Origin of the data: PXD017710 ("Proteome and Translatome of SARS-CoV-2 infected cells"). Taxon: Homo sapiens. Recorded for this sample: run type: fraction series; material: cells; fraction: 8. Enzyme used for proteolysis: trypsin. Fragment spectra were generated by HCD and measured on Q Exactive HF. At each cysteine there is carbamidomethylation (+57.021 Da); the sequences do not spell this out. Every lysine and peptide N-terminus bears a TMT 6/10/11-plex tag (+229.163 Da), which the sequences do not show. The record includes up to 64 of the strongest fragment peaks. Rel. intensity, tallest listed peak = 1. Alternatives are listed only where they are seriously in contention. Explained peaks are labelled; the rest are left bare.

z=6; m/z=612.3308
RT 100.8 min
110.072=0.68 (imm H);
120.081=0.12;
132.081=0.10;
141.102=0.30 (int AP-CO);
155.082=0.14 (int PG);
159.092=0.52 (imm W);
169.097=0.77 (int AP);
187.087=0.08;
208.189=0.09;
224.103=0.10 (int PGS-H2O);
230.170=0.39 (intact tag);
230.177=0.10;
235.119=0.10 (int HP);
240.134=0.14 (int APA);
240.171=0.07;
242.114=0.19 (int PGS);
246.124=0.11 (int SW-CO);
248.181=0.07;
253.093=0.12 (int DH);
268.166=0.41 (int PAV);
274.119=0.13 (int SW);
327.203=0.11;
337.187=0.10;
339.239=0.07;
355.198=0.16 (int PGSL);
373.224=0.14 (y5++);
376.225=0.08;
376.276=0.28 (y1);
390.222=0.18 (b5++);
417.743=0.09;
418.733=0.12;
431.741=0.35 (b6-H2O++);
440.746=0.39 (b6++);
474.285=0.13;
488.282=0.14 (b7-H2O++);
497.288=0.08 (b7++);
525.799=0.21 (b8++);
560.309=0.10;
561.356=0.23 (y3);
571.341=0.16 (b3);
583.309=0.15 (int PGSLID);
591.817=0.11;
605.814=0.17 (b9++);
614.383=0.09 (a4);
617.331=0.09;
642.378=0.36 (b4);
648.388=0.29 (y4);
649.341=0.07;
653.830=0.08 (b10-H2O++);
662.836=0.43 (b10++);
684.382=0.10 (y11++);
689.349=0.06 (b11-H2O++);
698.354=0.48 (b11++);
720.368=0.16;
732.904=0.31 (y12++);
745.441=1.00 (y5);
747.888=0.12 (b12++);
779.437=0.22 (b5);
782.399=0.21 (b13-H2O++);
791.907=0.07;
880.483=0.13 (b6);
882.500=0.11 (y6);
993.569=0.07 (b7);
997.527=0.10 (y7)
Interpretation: INNAHTIGCNAVSWAPAVVPGSLIDHPSGQK (prob. 99%)
Elemental formula: C156[13C]8H260N44[15N]2O47S
Calculated mass: 3667.9299 Da
Error: +3.1 ppm
Bonds covered: 18 of 30
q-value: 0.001
Protein: Protein SEC13 homolog (SEC13, P55735)
Position in protein: 145-175
Organism: Homo sapiens
Neutral mass: 3667.941 Da
Stretches of unproven order: I1-N3, S13-V19, G21-I24, G29-Q30